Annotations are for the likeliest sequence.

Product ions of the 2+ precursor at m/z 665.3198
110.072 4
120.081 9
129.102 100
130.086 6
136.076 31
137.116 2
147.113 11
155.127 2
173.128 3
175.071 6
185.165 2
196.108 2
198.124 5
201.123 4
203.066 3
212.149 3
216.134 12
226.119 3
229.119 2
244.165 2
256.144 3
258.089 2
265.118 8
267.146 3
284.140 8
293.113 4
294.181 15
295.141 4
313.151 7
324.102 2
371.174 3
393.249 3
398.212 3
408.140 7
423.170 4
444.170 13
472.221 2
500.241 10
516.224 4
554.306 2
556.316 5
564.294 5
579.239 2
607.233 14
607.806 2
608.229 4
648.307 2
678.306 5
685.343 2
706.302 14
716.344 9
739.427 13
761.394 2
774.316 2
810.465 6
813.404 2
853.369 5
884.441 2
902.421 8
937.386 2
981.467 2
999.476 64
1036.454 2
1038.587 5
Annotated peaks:
  147.113 y1
  294.181 y2
  393.249 y3
  556.316 y4
  716.344 y5
  902.421 y6
  999.476 y7
  500.241 y7++
  564.294 y8++
  607.806 y9++
  203.066 b2
  774.316 b6
  937.386 b7
  1036.454 b8
  129.102 y1-H2O
  130.086 y1-NH3
  313.151 b3-H2O
  175.071 a2
  198.124 int SK-H2O
  216.134 int SK
  256.144 int PW-CO
  284.140 int PW
  324.102 int C(+57.02)Y
  423.170 int C(+57.02)YV
  444.170 int PWC(+57.02)
  607.233 int PWC(+57.02)Y
  706.302 int PWC(+57.02)YV
  853.369 int PWC(+57.02)YVF
  120.081 Imm-F
  136.076 Imm-Y
Top hit: DSKPWC(+57.02)YVFK
Assignment confidence: 99%
Monoisotopic mass: 1328.6223 Da
Bond coverage: 9 of 9
Source protein: Tissue-type plasminogen activator (PLAT, P00750)
Taxon: Homo sapiens
Stretches of unproven order: none

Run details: Sample source (organism): Homo sapiens. Experimental condition: material: FFPE prostate tissue; extract: whole cell protein extract; method: super-SILAC spike-in, SAX fractionation, Q Exactive. Proteins were proteolysed with trypsin. Tandem mass spectra were obtained by HCD.